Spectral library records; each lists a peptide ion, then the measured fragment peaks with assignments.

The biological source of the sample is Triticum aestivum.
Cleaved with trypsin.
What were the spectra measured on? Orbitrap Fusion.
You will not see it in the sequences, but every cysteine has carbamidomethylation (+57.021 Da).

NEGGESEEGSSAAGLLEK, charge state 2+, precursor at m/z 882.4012
932.505;100 y10
244.092;86 b2
216.097;75 a2
630.381;59 y6
1061.545;54 y11
559.343;48 y5
389.239;48 y3
129.102;45 y1-H2O
1277.611;40 y13
147.112;26 y1
226.082;25 b2-H2O
442.157;24
537.314;21
301.113;21 b3
788.448;20 y8
258.144;20 y2-H2O
1490.299;20
432.143;18
276.154;18 y2
1190.582;18 y12
138.035;18
138.069;17
138.063;16
138.042;16
138.057;16
143.118;15
217.082;14 internal ES
138.050;13
130.086;13 y1-NH3
138.074;13
282.208;13
138.025;13
187.070;12 internal EG
Match probability: 99%

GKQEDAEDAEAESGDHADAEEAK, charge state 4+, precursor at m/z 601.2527
665.279;100 y13^2
565.240;82 y11^2
129.102;43 y1-H2O
629.763;38 y12^2
218.150;38 y2
201.087;37 internal AE
873.364;33 b8
720.798;31 y14-H2O^2
822.836;29 y16^2
138.067;28
432.179;26
729.803;26 y14^2
1490.487;26
620.759;25 y12-H2O^2
165.620;18
138.073;16
187.071;13 internal DA
324.620;13
521.726;12 y10^2
944.397;12 b9
758.331;11 b7
324.599;11
316.114;10 internal EDA
603.593;10
130.086;10 y1-NH3
147.113;10 y1
733.334;9 y7
1112.413;9
1129.480;9 y11
165.627;9
173.092;9 internal AE-CO
443.223;8 b4
629.289;8 b6
435.701;8 y8^2
656.277;8 y13-H2O^2
284.946;8
245.077;8 internal ED
582.041;8
155.494;7
155.444;6
Match probability: 99%